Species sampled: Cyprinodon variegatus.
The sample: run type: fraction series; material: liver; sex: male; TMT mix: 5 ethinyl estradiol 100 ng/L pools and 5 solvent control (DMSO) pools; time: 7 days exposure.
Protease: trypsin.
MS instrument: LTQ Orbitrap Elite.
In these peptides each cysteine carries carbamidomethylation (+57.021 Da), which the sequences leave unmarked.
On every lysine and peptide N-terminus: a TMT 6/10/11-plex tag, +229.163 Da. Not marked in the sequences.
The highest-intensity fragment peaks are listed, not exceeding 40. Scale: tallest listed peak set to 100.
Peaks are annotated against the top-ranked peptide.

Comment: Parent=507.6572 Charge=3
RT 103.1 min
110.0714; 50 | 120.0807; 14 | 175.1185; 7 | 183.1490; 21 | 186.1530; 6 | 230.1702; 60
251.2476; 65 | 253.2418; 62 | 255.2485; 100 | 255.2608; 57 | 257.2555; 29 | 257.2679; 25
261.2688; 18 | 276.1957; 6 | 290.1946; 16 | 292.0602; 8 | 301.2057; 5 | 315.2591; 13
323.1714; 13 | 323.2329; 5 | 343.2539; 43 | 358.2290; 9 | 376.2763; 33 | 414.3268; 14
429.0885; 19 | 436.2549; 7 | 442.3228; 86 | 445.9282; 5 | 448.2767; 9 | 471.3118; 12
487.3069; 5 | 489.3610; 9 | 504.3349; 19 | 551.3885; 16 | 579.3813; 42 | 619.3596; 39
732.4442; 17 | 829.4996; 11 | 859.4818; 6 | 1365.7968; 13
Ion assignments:
110.0714  immonium H
230.1702  intact tag
290.1946  b3^2
315.2591  a1
343.2539  b1
376.2763  y1
414.3268  a2
442.3228  b2
487.3069  y2-17
504.3349  y2
551.3885  a3
579.3813  b3
619.3596  y3
732.4442  y4
829.4996  y5
Best match: LVHIPLDQK (confidence 99%)
PTMs: only the fixed ones | Formula: C65[13C]8H123N15[15N]2O17 | Protein: sphinganine-1-phosphate aldolase (A0A3Q2CG36) | Neutral mass: 1519.950 Da | Order not shown by the fragments: none